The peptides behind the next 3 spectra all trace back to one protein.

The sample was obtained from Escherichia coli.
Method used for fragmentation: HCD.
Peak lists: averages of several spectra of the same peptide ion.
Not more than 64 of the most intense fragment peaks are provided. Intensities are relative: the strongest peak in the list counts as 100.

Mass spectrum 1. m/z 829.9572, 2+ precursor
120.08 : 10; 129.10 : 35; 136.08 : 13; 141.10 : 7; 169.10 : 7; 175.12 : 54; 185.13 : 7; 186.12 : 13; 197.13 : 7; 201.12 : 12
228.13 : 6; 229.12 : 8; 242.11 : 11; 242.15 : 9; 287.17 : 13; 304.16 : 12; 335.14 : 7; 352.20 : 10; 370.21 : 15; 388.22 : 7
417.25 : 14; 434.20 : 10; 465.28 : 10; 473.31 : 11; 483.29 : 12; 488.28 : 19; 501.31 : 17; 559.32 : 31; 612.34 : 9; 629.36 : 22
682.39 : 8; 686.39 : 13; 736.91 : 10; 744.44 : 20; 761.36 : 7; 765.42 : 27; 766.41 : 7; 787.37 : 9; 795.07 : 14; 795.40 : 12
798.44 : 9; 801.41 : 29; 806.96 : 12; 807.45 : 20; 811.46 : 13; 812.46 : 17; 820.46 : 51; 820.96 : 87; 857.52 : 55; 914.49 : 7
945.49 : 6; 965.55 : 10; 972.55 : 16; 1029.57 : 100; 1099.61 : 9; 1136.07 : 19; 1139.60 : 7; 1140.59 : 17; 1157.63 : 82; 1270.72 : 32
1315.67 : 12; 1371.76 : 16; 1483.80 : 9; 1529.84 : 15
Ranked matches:
1) KGTTLQGDLK[Carboxymethyl]AAIER, 99%
Ions assigned: 820.96 p-H2O^2, 175.12 y_1, 559.32 y_5, 801.41 b_8, 629.36 b_6, 488.28 y_4, 501.31 b_5, 1140.59 y_10-H2O, 370.21 b_4-H2O, 417.25 y_3, 186.12 b_2, 686.39 b_7, 287.17 b_3, 304.16 y_2, 483.29 b_5-H2O, 473.31 a_5, 612.34 b_6-NH3, 914.49 b_9, 169.10 b_2-NH3, 388.22 b_4

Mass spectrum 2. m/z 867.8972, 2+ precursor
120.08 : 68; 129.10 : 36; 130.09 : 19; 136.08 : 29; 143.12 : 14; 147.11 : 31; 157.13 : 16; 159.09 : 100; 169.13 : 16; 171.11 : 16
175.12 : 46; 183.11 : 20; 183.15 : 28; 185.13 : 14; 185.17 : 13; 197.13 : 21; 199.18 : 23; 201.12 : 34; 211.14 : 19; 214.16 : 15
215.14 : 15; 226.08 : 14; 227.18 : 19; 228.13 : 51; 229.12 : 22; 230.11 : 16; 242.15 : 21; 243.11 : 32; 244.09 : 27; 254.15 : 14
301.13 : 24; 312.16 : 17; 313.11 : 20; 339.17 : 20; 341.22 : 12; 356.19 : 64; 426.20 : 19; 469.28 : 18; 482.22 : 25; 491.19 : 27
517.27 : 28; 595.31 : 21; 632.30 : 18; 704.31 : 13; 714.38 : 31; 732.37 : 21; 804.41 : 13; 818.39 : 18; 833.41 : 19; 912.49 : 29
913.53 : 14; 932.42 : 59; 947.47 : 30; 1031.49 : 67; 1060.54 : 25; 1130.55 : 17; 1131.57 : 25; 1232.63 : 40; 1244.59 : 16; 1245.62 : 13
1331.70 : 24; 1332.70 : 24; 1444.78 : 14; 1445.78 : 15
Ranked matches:
1) [Formyl]-EFWNVVNWDEAAAR, 99%
Ions assigned: 159.09 immonium W, 120.08 immonium F, 1031.49 y_9, 932.42 y_8, 175.12 y_1, 517.27 y_5, 491.19 b_3, 632.30 y_6, 818.39 y_7, 1130.55 y_10, 1244.59 y_11, 704.31 b_5

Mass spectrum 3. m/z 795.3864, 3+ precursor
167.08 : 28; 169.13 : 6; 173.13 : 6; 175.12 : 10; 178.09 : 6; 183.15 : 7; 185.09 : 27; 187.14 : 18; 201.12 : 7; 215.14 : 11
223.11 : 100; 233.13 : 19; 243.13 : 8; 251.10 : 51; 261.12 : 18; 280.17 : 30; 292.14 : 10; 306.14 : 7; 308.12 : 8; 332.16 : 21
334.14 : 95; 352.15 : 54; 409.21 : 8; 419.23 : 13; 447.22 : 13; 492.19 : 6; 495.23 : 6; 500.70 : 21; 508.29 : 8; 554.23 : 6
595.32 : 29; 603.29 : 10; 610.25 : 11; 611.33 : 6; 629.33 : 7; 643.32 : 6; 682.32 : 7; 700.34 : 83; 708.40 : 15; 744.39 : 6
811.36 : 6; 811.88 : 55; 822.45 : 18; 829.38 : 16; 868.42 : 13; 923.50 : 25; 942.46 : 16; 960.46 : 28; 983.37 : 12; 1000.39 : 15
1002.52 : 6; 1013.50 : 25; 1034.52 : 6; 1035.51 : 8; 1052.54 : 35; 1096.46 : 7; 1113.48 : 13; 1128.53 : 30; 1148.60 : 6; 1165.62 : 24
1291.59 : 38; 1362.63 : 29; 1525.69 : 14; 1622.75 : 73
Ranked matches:
1) SYTLPSLPYAYDALEPH[Carbamidomethyl]FDK, 98%
Ions assigned: 223.11 a_2, 334.14 b_3-H2O, 700.34 y_5, 1622.75 y_13, 811.88 y_13^2, 352.15 b_3, 251.10 b_2, 1291.59 y_10, 1128.53 y_9, 1362.63 y_11, 960.46 y_16^2, 167.08 PS-H2O internal, 185.09 PS internal, 1013.50 y_8, 332.16 PYA internal, 233.13 PY-CO internal, 187.14 TL-CO internal, 261.12 PY internal, 829.38 y_6, 942.46 y_7, 1525.69 y_12, 447.22 b_4-H2O, 868.42 y_14^2, 215.14 TL internal, 610.25 PYAYD internal, 603.29 y_4, 292.14 PH[Carbamidomethyl] internal, 409.21 y_3, 243.13 LE internal, 629.33 PSLPYA internal, 201.12 SL internal, 682.32 y_5-H2O, 495.23 PYAY internal, 173.13 SL-CO internal, 554.23 PH[Carbamidomethyl]FD internal, 744.39 b_7-H2O

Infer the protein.
Superoxide dismutase [Mn] (sodA, P00448).

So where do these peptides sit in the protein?
SYTLPSLPYAYDALEPHFDK (2-21), KGTTLQGDLKAAIER (91-105), EFWNVVNWDEAAAR (188-201).

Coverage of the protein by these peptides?
The sequence coverage is 49 of 206 residues, equal to 24%.